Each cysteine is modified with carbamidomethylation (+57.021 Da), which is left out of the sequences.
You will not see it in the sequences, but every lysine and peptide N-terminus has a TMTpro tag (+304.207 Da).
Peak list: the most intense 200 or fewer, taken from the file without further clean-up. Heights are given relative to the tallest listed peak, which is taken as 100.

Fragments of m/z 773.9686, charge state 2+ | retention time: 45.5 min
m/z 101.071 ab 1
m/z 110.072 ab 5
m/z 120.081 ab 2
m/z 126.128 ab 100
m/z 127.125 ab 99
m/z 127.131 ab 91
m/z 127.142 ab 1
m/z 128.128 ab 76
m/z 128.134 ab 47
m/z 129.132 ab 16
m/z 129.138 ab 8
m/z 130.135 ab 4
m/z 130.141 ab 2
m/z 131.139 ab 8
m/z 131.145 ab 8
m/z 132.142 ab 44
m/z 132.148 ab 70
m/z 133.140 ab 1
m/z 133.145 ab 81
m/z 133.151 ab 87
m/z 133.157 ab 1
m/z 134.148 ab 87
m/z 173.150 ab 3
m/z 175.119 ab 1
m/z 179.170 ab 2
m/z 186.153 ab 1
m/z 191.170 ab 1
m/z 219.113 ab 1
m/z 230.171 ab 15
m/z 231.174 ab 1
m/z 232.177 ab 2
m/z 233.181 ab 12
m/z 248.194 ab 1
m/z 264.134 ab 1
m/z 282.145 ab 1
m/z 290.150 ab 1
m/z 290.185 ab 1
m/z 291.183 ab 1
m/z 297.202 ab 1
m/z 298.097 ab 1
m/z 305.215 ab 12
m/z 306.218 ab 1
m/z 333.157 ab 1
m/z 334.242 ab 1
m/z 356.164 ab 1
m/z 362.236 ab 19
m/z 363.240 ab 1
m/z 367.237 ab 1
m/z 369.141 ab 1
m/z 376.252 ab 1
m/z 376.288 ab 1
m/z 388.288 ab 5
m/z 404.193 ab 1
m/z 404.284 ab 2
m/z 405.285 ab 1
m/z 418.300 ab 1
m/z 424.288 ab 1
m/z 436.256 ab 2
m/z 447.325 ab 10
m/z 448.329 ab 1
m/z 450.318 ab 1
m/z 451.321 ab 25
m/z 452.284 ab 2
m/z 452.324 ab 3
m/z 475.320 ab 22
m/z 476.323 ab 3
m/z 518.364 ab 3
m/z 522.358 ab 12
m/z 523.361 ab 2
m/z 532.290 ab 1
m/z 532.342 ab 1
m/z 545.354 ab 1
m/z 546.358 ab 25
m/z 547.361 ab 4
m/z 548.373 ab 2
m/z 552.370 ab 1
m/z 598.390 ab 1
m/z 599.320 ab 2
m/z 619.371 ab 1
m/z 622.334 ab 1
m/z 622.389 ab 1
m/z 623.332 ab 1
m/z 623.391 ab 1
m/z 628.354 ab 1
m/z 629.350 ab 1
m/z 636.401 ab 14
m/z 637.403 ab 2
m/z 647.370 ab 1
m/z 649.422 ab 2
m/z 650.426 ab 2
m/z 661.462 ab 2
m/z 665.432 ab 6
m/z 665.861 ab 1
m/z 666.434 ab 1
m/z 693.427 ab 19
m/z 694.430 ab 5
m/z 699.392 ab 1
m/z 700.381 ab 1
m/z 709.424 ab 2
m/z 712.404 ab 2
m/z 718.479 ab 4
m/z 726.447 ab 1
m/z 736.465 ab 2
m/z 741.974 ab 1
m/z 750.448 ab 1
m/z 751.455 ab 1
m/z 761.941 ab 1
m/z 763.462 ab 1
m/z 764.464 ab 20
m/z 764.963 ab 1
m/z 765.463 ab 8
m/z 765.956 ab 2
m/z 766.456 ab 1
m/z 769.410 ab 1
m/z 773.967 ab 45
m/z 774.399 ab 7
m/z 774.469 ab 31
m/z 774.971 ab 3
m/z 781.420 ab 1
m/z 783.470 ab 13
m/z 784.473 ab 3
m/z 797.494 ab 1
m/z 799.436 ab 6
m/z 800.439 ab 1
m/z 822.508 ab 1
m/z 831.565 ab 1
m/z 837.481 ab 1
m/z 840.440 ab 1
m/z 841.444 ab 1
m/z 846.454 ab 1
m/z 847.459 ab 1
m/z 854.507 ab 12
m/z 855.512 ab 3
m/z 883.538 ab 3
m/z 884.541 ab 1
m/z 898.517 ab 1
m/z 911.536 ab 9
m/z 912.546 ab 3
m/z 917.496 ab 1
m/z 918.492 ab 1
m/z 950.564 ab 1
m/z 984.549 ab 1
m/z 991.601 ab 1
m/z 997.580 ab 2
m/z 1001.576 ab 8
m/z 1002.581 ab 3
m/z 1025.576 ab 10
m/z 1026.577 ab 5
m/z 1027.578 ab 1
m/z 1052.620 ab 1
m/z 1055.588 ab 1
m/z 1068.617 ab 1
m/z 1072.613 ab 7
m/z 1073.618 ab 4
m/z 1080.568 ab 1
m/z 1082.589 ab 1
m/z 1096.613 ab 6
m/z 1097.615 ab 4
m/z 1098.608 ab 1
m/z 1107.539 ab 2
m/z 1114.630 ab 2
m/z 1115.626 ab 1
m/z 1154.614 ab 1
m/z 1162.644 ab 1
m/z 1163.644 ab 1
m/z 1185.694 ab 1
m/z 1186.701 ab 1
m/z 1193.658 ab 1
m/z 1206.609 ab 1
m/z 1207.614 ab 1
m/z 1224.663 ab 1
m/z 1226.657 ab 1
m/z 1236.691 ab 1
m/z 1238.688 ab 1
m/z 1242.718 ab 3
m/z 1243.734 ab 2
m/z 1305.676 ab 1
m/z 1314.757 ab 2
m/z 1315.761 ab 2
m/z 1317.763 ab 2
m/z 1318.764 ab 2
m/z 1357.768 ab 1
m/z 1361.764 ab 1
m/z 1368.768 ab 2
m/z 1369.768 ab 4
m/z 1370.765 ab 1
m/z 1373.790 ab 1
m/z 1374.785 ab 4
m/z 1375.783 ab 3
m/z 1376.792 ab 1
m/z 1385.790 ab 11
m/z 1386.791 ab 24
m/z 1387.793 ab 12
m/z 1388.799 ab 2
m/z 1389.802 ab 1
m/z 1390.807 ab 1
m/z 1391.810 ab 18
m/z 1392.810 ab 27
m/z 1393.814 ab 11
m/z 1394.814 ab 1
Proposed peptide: GIAFAFNAK, confident, 99%
Mods: only the fixed ones | Molecular formula: C61[13C]14H117N13[15N]4O17 | Mass error: +4.0 ppm | Intensity explained: 81% | Bond coverage: 8 of 8 | Protein: Exportin-7 (XPO7, Q9UIA9) | Neutral mass: 1545.923 Da
Explained peaks:
imm(F)	120.081
reporter	126.128
reporter	127.125
reporter	127.131
reporter	128.128
reporter	128.134
reporter	129.132
reporter	129.138
reporter	130.135
reporter	130.141
reporter	131.139
reporter	131.145
reporter	132.142
reporter	132.148
reporter	133.140
reporter	133.145
reporter	133.151
reporter	133.157
reporter	134.148
int AF	219.113
int AFA	290.150
cleaved tag	305.215
cleaved tag 13C	306.218
int AFN	333.157
a1	334.242
b1	362.236
b1 13C	363.240
int AFNA	404.193
a2	447.325
a2 13C	448.329
y1	451.321
y1 13C	452.324
b2	475.320
b2 13C	476.323
a3	518.364
y2	522.358
y2 13C	523.361
b3	546.358
b3 13C	547.361
y3-17	619.371
y3	636.401
y3 13C	637.403
a4	665.432
a4 13C	666.434
b4	693.427
b4 13C	694.430
a5	736.465
b5	764.464
y4-18	765.463
p^2+	773.967
p^2+ 13C	774.469
p^2+ 13C2	774.971
y4	783.470
y4 13C	784.473
y5-17	837.481
y5	854.507
y5 13C	855.512
a6	883.538
a6 13C	884.541
b6	911.536
b6 13C	912.546
y6-17	984.549
a7	997.580
y6	1001.576
y6 13C	1002.581
b7	1025.576
b7 13C	1026.577
b7 13C2	1027.578
y7-17	1055.588
a8	1068.617
y7	1072.613
y7 13C	1073.618
b8	1096.613
b8 13C	1097.615
y8	1185.694
y8 13C	1186.701

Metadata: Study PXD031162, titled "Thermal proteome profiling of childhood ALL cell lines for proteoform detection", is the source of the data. The sample material stems from Homo sapiens. Sample conditions: material: cells; health: childhood B cell precursor acute lymphoblastic leukemia; extract: soluble protein after heat treatment; fraction: 56. The proteins were cleaved with trypsin. The mass spectrometer used was Q Exactive HF, with HCD as the fragmentation method.